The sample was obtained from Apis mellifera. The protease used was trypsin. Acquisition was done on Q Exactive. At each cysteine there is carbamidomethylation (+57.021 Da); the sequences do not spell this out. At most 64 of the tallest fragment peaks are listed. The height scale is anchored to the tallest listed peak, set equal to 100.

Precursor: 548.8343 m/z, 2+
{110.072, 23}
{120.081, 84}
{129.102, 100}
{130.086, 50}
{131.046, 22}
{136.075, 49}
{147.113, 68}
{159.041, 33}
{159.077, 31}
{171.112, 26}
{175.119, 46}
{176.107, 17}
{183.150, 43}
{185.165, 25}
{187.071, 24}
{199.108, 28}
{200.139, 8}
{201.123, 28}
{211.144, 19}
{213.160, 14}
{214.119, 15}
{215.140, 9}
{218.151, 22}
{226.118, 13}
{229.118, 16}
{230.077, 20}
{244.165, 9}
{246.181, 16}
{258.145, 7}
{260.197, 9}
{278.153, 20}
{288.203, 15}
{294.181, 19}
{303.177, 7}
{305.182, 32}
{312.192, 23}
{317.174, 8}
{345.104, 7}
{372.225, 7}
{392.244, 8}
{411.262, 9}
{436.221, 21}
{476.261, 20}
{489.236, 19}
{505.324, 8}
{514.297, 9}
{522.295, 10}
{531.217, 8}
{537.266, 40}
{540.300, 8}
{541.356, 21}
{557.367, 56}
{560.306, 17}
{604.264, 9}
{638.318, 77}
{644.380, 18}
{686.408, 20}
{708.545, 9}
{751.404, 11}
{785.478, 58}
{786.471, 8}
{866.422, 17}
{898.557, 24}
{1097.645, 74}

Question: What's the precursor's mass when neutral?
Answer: 1095.654 Da [(m/z − 1.00728) × 2].

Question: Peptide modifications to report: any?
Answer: None.

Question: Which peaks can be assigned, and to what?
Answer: {"y1 +K": 147.113, "y2 +V": 246.181, "y5 +PTI": 557.367, "y6 +E": 686.408, "y7 +V": 785.478, "y8 +I": 898.557, "b2 +TP": 199.108, "b3 +I": 312.192, "b4 +V": 411.262, "b5 +E": 540.300, "y1-18": 129.102, "y1-17": 130.086, "b3-18": 294.181, "b5-18": 522.295, "a2": 171.112}

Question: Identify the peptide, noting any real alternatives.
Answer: TPIVEPTIVK
Chance of being right: 99%
Also possible: none found